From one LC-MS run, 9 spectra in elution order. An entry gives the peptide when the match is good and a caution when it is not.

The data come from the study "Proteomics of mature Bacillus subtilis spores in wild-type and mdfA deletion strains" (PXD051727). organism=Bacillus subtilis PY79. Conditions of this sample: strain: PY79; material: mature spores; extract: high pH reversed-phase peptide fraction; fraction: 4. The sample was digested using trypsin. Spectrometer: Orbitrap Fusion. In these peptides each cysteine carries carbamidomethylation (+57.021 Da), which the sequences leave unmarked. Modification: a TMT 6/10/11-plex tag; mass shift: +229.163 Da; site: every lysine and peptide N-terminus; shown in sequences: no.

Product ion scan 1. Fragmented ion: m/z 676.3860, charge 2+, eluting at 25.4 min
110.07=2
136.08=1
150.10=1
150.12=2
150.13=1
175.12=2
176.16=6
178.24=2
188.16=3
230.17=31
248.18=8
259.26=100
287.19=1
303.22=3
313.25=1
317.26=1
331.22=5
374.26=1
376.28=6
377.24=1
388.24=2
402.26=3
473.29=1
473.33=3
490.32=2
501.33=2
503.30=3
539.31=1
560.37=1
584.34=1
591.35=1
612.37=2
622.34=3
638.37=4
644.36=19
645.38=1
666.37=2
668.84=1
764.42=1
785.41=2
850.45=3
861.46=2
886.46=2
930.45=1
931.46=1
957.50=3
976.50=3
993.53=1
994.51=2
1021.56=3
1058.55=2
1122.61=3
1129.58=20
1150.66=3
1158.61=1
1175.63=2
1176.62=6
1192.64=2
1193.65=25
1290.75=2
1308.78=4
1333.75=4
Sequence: unidentified

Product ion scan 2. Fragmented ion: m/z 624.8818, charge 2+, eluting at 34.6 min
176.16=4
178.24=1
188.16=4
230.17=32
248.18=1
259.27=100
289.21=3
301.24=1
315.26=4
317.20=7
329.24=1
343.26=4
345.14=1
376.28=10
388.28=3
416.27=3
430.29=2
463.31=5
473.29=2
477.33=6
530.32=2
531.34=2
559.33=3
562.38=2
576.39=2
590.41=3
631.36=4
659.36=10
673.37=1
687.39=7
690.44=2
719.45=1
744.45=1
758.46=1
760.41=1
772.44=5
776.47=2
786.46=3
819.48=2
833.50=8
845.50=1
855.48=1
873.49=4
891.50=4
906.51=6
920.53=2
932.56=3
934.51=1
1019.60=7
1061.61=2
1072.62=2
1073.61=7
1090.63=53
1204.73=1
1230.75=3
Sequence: LSEQVSK
Assignment confidence: strong
Also possible: none found
Error: -0.0 ppm
Explained intensity: 26%
Taxon: Bacillus subtilis
Explained peaks:
176.16=4 "?"
178.24=1 "?"
188.16=4 "?"
230.17=32 "tag ion"
248.18=1 "?"
259.27=100 "?"
289.21=3 "?"
301.24=1 "?"
315.26=4 "a1"
317.20=7 "?"
329.24=1 "?"
343.26=4 "b1"
345.14=1 "?"
376.28=10 "y1"
388.28=3 "?"
416.27=3 "?"
430.29=2 "b2"
463.31=5 "y2"
473.29=2 "?"
477.33=6 "?"
530.32=2 "?"
531.34=2 "a3"
559.33=3 "b3"
562.38=2 "y3"
576.39=2 "?"
590.41=3 "?"
631.36=4 "?"
659.36=10 "?"
673.37=1 "?"
687.39=7 "b4"
690.44=2 "y4"
719.45=1 "?"
744.45=1 "?"
758.46=1 "a5"
760.41=1 "?"
772.44=5 "?"
776.47=2 "?"
786.46=3 "b5"
819.48=2 "y5"
833.50=8 "?"
845.50=1 "a6"
855.48=1 "b6-H2O"
873.49=4 "b6"
891.50=4 "?"
906.51=6 "y6"
920.53=2 "?"
932.56=3 "?"
934.51=1 "?"
1019.60=7 "?"
1061.61=2 "?"
1072.62=2 "?"
1073.61=7 "?"
1090.63=53 "?"
1204.73=1 "?"
1230.75=3 "?"

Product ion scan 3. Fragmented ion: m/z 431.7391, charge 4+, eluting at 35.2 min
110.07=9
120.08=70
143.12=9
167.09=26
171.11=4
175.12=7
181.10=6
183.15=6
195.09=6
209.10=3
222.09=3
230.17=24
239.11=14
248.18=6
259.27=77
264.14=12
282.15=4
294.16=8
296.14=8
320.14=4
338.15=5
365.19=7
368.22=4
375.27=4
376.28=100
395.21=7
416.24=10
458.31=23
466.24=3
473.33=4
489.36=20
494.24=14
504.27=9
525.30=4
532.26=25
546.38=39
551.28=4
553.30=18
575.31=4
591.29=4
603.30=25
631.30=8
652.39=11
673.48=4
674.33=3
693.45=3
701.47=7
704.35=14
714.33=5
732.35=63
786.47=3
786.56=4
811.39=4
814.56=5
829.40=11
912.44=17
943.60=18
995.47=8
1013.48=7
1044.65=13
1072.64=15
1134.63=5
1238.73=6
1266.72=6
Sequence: unknown

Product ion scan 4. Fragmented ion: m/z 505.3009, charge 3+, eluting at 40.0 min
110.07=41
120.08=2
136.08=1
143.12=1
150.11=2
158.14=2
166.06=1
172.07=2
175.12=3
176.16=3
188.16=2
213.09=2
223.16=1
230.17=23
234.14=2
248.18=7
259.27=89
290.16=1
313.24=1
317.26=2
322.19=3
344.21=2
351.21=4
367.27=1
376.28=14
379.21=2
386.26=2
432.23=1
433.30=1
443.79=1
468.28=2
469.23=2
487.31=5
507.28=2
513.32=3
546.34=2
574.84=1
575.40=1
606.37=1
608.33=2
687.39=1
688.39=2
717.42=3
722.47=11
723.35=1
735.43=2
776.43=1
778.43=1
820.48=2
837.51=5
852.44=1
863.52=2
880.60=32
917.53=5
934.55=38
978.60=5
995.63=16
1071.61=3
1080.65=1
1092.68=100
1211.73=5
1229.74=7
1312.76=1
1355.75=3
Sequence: no reliable match

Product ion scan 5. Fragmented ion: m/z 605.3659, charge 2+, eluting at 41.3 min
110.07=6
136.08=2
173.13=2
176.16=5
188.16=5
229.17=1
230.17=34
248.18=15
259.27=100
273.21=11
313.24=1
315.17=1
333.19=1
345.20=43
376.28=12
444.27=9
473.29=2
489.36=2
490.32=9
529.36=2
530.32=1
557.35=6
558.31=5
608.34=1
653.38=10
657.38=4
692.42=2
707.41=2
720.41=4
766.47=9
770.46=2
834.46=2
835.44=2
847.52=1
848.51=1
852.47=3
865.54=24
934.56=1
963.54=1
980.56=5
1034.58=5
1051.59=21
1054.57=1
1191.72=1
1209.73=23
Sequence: no peptide assigned

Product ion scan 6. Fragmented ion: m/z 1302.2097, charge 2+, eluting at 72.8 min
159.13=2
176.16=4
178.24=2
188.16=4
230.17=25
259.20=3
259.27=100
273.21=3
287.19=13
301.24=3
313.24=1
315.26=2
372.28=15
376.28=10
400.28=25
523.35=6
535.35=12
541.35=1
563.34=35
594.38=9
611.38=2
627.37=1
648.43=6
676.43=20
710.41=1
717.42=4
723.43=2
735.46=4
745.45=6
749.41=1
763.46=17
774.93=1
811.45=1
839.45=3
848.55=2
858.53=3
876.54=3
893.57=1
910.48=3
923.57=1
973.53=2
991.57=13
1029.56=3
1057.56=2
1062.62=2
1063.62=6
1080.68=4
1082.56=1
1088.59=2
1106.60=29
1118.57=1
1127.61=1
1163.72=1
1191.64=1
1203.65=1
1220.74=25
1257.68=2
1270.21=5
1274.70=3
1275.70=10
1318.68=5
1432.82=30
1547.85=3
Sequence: no peptide assigned

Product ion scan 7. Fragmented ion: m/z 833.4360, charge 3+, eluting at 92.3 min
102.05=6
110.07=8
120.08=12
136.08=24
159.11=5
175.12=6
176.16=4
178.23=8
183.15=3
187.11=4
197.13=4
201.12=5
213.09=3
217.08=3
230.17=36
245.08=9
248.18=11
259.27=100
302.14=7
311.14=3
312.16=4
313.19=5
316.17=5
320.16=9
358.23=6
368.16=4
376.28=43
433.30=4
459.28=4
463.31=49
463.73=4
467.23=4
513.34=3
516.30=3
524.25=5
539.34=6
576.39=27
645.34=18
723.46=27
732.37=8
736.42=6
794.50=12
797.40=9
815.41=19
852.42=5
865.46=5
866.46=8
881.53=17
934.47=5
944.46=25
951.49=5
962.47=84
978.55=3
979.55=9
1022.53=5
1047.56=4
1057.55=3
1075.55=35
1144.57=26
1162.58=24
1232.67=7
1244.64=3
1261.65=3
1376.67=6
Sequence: unknown

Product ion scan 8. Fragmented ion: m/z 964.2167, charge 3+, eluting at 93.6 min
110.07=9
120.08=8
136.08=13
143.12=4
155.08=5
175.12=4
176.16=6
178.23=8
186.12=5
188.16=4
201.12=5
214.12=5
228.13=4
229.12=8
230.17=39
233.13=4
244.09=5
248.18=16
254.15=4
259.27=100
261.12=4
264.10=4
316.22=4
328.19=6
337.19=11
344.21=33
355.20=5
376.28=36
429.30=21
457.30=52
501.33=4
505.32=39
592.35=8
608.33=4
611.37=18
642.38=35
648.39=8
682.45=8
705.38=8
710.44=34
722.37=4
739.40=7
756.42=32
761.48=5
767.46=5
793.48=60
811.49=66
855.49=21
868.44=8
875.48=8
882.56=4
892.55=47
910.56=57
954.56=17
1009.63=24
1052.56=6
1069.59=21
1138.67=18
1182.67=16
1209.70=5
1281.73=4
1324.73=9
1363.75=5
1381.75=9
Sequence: not identified

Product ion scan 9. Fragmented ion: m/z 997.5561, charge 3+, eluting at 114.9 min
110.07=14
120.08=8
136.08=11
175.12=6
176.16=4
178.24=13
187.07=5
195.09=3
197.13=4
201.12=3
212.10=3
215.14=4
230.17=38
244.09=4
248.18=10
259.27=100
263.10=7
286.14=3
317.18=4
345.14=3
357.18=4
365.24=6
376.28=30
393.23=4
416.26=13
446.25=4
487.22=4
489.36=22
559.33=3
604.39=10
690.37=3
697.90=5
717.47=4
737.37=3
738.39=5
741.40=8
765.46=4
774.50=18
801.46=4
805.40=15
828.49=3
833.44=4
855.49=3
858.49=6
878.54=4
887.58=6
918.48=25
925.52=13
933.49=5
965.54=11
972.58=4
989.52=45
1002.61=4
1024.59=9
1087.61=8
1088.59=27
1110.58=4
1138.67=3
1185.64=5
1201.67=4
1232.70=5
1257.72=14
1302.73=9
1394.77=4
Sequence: no confident match
Part of the spectrum fits: AM[+15.9949]LEDIAVLTGGEVITEDLGLDLK/3 at m/z 997.22, with y1 376.28, y2 489.36, y3 604.39, b4 690.37, y4 717.47, y5 774.50, b5 805.40, b6 918.48, b7 989.52, y7 1002.61, b8 1088.59, b9 1201.67, b10 1302.73